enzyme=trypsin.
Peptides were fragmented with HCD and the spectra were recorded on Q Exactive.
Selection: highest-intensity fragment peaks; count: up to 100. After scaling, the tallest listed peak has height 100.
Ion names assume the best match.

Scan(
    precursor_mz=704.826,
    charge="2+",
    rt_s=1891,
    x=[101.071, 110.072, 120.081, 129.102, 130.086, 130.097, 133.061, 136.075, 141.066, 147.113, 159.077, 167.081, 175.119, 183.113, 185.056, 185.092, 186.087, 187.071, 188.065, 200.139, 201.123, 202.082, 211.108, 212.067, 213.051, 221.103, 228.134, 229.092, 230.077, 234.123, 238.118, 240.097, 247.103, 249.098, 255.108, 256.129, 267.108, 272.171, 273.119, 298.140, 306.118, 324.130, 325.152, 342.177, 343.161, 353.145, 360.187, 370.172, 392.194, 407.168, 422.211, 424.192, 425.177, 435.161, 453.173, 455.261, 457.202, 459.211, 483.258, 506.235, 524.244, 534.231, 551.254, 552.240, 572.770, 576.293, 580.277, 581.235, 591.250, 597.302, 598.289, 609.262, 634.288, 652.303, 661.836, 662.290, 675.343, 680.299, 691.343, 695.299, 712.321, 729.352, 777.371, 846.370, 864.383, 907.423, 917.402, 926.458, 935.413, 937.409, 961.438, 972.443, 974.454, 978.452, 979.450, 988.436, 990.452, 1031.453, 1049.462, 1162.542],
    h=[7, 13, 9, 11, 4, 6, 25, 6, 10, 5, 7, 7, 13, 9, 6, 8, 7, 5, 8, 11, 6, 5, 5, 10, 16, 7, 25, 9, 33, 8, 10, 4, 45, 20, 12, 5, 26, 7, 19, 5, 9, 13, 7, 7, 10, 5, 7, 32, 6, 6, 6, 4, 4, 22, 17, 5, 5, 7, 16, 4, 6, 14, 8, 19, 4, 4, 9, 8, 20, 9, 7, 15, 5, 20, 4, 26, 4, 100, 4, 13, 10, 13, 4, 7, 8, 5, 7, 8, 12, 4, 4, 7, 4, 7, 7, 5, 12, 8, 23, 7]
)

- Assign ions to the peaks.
  133.06 y1+ +N, 247.10 y2+ +N, 360.19 y3+ +L, 729.35 y7+, 267.11 b2+ +EH, 324.13 b3+ +G, 453.17 b4+ +E, 552.24 b5+ +V, 609.26 b6+ +G, 680.30 b7+ +A, 864.38 b9+ +PS, 935.41 b10+ +A, 1049.46 b11+ +N, 1162.54 b12+ +L, 229.09 y2-H2O+, 230.08 y2-NH3+, 342.18 y3-H2O+, 343.16 y3-NH3+, 457.20 y4-NH3+, 712.32 y7-NH3+, 249.10 b2-H2O+, 306.12 b3-H2O+, 435.16 b4-H2O+, 534.23 b5-H2O+, 591.25 b6-H2O+, 662.29 b7-H2O+, 846.37 b9-H2O+, 917.40 b10-H2O+, 459.21 b10-H2O++, 1031.45 b11-H2O+, 572.77 b12-H2O++, 425.18 a4+, 524.24 a5+, 652.30 a7+, 907.42 a10+, 141.07 int. SA-H2O, 159.08 int. SA, 167.08 int. PS-H2O, 185.09 int. PS, 186.09 int. AN, 187.07 int. GE, 200.14 int. NL-CO, 228.13 int. NL, 238.12 int. APS-H2O, 255.11 int. SAN-H2O, 256.13 int. APS, 273.12 int. SAN, 370.17 int. PSAN, 483.26 int. PSANL, 597.30 int. PSANLN, 110.07 imm(H)

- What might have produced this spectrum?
  EHGEVGAPSANLNN (confidence 99%)

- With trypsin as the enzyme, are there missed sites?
  No missed cleavages.

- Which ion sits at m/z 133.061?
  What appears at m/z 133.061 is y1+, namely the last residue (N), charge 1+.

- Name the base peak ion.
  m/z 680.299 is due to b7+, that is, the first 7 residues (EHGEVGA), charge 1+.

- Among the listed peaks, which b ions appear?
  b2, b3, b4, b5, b6, b7, b9, b10, b11 and b12.